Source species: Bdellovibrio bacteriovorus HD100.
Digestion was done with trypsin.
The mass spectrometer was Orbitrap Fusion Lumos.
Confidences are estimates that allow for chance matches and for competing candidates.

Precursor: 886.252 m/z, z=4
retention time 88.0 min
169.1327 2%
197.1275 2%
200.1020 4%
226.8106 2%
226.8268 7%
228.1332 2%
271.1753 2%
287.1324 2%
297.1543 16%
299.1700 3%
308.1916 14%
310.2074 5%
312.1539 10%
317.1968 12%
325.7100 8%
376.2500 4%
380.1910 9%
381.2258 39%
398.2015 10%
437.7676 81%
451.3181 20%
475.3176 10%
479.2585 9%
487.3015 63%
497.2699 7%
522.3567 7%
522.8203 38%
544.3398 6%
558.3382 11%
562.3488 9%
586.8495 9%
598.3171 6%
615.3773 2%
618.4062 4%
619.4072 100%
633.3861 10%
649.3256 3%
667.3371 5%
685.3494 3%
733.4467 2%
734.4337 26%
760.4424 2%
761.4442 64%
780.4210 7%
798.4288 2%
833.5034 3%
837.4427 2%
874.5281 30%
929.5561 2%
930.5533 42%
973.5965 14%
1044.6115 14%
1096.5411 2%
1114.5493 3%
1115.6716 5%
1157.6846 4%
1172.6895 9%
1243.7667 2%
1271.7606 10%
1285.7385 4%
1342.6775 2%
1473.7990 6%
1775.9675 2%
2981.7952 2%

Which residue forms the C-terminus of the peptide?
K, that is, lysine.

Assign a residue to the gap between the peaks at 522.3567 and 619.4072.
Subtraction gives 97.0505, which matches the residue mass of proline (P) (97.0528).

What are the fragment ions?
y1 +K(tmtpro) 451.3181
y2 +A 522.3567
y3 +P 619.4072
y3++ 310.2074
y4 +D 734.4337
y5 +V 833.5034
y6 +P 930.5533
y8 +LN 1157.6846
y10 +GA 1285.7385
y12 +GM 1473.7990
b1 +(tmtpro)-A 376.2500
b2 +V 475.3176
b3 +S 562.3488
b4 +A 633.3861
b5 +Q 761.4442
b6 +L 874.5281
b7 +V 973.5965
b9 +AA 1115.6716
b10 +G 1172.6895
b11 +V 1271.7606
b3-H2O 544.3398
b4-H2O 615.3773
a5 733.4467
a11 1243.7667
int. VP-CO 169.1327
int. VP 197.1275
int. AQ 200.1020
int. LN 228.1332
int. SAQ 287.1324
int. PAQ 297.1543
int. ALN 299.1700
int. PVD 312.1539
int. PAQT 398.2015
int. PAQTV 497.2699
int. PAQTVT 598.3171

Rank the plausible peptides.
1. (tmtpro)-AVSAQLVAAGVPAQTVTSIGMGALNPVDPAK(tmtpro) | 99%

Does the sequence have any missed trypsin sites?
Count: 0.

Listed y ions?
y1, y2, y3, y4, y5, y6, y8, y10 and y12.

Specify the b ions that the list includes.
b1, b2, b3, b4, b5, b6, b7, b9, b10 and b11.